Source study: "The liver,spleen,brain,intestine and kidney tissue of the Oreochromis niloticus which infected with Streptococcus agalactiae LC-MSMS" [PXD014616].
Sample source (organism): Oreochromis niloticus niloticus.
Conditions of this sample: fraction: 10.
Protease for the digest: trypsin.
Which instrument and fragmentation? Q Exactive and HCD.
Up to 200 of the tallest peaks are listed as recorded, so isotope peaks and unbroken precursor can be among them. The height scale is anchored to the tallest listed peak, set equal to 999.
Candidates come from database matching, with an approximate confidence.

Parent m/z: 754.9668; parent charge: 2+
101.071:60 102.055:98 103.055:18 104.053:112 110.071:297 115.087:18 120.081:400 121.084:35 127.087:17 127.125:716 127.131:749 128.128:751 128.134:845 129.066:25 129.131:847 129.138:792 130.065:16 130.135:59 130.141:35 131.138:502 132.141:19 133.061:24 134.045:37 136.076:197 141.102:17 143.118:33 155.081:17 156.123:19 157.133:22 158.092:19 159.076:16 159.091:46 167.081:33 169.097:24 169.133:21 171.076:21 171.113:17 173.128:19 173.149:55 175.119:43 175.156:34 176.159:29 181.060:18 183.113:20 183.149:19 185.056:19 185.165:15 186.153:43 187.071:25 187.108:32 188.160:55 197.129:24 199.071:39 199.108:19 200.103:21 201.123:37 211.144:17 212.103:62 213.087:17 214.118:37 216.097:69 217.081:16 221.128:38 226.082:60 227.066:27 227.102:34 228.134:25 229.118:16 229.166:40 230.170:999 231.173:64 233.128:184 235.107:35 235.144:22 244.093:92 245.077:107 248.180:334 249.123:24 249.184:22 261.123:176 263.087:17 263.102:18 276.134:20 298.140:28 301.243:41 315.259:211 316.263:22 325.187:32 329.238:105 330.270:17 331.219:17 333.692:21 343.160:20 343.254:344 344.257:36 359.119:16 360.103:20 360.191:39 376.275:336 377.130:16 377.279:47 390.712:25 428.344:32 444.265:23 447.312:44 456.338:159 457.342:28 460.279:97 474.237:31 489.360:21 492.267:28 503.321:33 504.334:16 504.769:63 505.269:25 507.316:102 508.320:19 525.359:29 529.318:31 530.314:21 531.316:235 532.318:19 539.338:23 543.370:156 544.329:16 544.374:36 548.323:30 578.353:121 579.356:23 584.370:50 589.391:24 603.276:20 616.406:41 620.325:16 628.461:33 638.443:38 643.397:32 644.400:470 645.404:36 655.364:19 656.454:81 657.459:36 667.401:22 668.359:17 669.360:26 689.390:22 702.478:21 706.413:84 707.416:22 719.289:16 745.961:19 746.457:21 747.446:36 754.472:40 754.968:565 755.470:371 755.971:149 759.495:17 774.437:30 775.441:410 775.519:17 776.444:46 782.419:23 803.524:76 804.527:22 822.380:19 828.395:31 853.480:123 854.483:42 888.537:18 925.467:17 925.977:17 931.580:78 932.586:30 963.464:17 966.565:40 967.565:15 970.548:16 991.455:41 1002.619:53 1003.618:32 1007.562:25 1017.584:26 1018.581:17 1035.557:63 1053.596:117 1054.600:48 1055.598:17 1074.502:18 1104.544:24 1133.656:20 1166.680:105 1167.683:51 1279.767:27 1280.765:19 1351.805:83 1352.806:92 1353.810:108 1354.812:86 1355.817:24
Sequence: (+229.16)-IISLFQAMK(+229.16)
Confidence: very strong, 99%
Mods: a TMT 6/10/11-plex tag on the N-terminus and a TMT 6/10/11-plex tag on K9
Chemical formula: C65[13C]8H123N13[15N]2O16S
Calculated mass: 1507.9202 Da
Mass error: -0.8 ppm
Matched intensity: 63%
Bond coverage: 8 of 8
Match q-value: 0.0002
Source protein: Plectin b (plecb, A0A669E617)
Residues: 4800-4808
Peak labels: 101.071 = Q immonium | 104.053 = M immonium | 120.081 = F immonium | 121.084 = F immonium isotope | 127.125 = tag reporter | 127.131 = tag reporter | 128.128 = tag reporter | 128.134 = tag reporter | 129.131 = tag reporter | 129.138 = tag reporter | 130.135 = tag reporter | 130.141 = tag reporter | 131.138 = tag reporter | 132.141 = tag reporter isotope | 230.170 = tag ion | 231.173 = tag ion isotope | 315.259 = a1 | 316.263 = a1 isotope | 343.254 = b1 | 344.257 = b1 isotope | 376.275 = y1 | 377.279 = y1 isotope | 428.344 = a2 | 456.338 = b2 | 457.342 = b2 isotope | 507.316 = y2 | 508.320 = y2 isotope | 525.359 = b3-H2O | 543.370 = b3 | 544.374 = b3 isotope | 578.353 = y3 | 579.356 = y3 isotope | 628.461 = a4 | 638.443 = b4-H2O | 656.454 = b4 | 657.459 = b4 isotope | 689.390 = y4-NH3 | 706.413 = y4 | 707.416 = y4 isotope | 745.961 = precursor-H2O^2 | 746.457 = precursor-NH3^2 | 754.968 = precursor^2 | 755.470 = precursor^2 isotope | 755.971 = precursor^2 2nd isotope | 803.524 = b5 | 804.527 = b5 isotope | 853.480 = y5 | 854.483 = y5 isotope | 931.580 = b6 | 932.586 = b6 isotope | 966.565 = y6 | 967.565 = y6 isotope | 1002.619 = b7 | 1003.618 = b7 isotope | 1053.596 = y7 | 1054.600 = y7 isotope | 1055.598 = y7 2nd isotope | 1133.656 = b8 | 1166.680 = y8 | 1167.683 = y8 isotope